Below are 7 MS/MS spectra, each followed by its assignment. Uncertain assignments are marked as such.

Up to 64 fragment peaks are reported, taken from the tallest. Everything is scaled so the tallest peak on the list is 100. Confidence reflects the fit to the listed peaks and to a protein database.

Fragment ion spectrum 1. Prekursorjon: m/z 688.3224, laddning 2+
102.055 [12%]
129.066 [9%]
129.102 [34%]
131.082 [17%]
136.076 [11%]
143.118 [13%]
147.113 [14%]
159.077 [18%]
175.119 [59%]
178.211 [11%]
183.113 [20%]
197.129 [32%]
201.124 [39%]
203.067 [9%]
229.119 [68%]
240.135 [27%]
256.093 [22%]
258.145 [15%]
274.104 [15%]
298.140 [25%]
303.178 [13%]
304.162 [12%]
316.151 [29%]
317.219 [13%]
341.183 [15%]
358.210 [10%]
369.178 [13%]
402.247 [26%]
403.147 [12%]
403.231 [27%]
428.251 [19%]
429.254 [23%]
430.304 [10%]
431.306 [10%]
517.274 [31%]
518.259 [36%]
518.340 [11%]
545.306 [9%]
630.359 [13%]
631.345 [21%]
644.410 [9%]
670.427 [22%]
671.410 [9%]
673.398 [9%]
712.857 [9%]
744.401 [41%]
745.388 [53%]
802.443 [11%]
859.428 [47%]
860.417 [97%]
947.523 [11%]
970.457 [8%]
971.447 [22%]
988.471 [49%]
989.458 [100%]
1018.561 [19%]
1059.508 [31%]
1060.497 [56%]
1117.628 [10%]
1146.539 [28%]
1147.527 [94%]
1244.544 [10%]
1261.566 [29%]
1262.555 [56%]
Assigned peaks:
- 989.458: y8
- 860.417: y7
- 1147.527: y10
- 229.119: b2
- 175.119: y1
- 1060.497: y9
- 1262.555: y11
- 745.388: y6
- 201.124: a2
- 517.274: y4
- 316.151: b3
- 402.247: y3
- 298.140: b3-H2O
- 256.093: internal-DSA-H2O
- 971.447: y8-H2O
- 159.077: internal-SA
- 131.082: internal-SA-CO
- 274.104: internal-DSA
- 303.178: y2
- 369.178: b4-H2O
- 630.359: y5
- 403.147: internal-DSAE
- 102.055: imm(E)
- 1244.544: y11-H2O
- 203.067: internal-DS
Likeliest peptide: LDSAEDN[+0.9840]LDVQR, moderate; else LDSAEDNLDVQ[+0.9840]R, very low

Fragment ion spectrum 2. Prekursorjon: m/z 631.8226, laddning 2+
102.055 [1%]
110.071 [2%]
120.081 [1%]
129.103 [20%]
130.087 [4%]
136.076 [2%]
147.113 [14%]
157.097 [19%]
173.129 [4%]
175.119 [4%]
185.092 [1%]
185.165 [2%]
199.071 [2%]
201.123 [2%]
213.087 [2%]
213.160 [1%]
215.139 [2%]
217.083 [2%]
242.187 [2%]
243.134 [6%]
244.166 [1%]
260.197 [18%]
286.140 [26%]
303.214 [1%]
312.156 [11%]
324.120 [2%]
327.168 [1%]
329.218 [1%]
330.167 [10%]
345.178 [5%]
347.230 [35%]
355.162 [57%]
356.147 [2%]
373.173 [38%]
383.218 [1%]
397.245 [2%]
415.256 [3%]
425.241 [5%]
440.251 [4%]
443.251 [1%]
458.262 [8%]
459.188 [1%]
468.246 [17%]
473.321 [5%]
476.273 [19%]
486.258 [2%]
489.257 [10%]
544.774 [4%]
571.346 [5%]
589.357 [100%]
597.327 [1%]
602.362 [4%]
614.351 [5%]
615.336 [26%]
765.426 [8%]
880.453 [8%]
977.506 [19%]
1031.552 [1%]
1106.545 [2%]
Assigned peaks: no assignments
Likeliest peptide: no confident match

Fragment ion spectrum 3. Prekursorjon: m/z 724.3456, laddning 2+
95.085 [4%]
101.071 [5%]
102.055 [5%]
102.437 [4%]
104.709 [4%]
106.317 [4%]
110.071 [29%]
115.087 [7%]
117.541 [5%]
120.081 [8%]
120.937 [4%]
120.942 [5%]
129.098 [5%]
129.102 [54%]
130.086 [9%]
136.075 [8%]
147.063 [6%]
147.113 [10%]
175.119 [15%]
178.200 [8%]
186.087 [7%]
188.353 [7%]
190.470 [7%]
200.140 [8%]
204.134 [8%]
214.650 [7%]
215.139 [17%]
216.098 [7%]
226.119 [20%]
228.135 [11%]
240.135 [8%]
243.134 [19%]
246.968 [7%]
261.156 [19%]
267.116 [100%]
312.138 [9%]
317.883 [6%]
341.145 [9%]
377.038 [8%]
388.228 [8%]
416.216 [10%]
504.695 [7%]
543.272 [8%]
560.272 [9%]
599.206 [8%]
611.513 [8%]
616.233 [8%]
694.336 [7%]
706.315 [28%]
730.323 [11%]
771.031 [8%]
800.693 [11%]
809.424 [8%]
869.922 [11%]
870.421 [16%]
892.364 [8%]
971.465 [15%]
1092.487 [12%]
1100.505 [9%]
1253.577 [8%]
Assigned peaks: no assignments
Likeliest peptide: no confident match

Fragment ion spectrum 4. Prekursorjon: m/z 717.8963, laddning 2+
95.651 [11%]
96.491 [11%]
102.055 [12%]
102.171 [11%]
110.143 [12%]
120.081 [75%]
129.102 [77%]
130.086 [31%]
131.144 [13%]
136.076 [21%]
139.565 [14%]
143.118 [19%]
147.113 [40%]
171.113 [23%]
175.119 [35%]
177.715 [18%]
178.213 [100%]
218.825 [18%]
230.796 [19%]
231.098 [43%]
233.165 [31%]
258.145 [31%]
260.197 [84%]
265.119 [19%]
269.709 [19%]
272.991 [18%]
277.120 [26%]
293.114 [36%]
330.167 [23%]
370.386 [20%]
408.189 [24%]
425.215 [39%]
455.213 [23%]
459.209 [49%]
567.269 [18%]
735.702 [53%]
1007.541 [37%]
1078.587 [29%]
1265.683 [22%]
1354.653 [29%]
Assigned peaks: no assignments
Likeliest peptide: no confident match

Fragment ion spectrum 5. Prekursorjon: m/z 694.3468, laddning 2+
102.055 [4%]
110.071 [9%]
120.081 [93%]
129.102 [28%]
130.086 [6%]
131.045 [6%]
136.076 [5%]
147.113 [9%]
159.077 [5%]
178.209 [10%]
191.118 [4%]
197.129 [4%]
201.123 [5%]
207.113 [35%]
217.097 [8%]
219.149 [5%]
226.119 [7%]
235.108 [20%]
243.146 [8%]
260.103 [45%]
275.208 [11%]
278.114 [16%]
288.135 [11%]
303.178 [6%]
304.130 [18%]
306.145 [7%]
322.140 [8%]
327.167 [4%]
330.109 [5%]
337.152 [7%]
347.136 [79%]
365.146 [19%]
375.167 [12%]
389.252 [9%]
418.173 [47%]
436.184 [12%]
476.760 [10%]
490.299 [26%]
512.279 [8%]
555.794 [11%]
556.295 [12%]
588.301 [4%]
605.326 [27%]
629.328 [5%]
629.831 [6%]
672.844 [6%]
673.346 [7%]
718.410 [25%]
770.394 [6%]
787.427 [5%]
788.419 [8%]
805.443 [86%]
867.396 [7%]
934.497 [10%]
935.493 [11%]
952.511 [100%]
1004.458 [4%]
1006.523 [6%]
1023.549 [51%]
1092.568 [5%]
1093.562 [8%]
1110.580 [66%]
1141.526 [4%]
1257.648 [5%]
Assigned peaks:
- 952.511: y8
- 120.081: imm(F)
- 805.443: y7
- 1110.580: y10
- 1023.549: y9
- 207.113: internal-FS-CO
- 129.102: y1-H2O
- 605.326: y5
- 490.299: y4
- 718.410: y6
- 235.108: internal-FS
- 556.295: y10^2+i
- 275.208: y2
- 935.493: y8-NH3
- 288.135: internal-FSA-H2O
- 555.794: y10^2
- 934.497: y8-H2O
- 476.760: y8^2
- 389.252: y3
- 147.113: y1
- 788.419: y7-NH3
- 1093.562: y10-NH3
- 217.097: internal-FS-H2O
- 243.146: internal-NK
- 512.279: y9^2
- 306.145: internal-FSA
- 1006.523: y9-NH3
- 629.831: y11^2+i
- 130.086: y1-NH3
- 1092.568: y10-H2O
- 629.328: y11^2
- 159.077: internal-SA
- 787.427: y7-H2O
- 201.123: internal-SL
- 1257.648: y11
- 102.055: a1
- 588.301: y5-NH3
Likeliest peptide: [+42.0106]-SFSAFSLDTNKK via the M+1 peak, high

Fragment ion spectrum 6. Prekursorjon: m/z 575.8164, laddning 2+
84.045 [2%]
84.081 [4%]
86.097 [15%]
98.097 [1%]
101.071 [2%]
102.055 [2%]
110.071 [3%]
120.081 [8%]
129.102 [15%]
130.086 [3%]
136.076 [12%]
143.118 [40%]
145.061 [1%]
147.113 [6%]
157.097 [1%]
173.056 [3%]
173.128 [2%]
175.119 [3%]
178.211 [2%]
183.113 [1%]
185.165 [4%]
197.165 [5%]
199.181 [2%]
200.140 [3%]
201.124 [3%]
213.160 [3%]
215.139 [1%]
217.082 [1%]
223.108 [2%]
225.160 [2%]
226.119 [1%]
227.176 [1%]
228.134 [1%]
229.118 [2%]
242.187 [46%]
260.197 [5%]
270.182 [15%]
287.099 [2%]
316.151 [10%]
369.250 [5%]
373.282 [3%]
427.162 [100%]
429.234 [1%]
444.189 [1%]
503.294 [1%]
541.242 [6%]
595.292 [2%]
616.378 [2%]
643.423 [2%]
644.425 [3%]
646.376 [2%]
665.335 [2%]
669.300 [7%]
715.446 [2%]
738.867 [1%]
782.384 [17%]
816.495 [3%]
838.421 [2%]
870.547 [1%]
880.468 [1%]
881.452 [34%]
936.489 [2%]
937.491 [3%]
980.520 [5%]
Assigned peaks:
- 242.187: a2
- 143.118: a1
- 881.452: y7
- 782.384: y6
- 129.102: y1-H2O
- 270.182: b2
- 86.097: imm(L/I)
- 147.113: y1
- 980.520: y8
- 260.197: y2
- 369.250: b3
- 84.081: imm(K-NH3)
- 200.140: internal-NL-CO
- 130.086: y1-NH3
- 228.134: internal-NL
Likeliest peptide: [+42.0106]-KVVT[+79.9663]RANLK, high

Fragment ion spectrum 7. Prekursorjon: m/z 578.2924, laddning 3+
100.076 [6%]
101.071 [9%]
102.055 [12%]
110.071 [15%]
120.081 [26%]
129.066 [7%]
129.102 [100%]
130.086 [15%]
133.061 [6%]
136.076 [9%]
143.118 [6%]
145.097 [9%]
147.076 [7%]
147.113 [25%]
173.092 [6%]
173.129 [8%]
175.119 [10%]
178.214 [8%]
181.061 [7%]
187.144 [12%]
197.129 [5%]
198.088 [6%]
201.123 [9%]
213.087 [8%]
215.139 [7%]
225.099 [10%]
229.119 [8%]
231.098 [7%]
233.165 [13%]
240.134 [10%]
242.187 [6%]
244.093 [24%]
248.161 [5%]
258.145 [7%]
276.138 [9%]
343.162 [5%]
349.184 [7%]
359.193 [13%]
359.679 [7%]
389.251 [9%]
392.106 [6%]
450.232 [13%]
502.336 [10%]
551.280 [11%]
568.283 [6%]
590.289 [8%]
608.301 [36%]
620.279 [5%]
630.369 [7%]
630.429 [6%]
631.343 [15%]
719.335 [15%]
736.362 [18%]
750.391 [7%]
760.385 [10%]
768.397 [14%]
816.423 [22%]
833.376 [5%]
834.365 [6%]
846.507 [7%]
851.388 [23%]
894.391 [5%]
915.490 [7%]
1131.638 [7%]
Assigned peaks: no assignments
Likeliest peptide: none found

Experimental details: The sample material stems from Borreliella burgdorferi.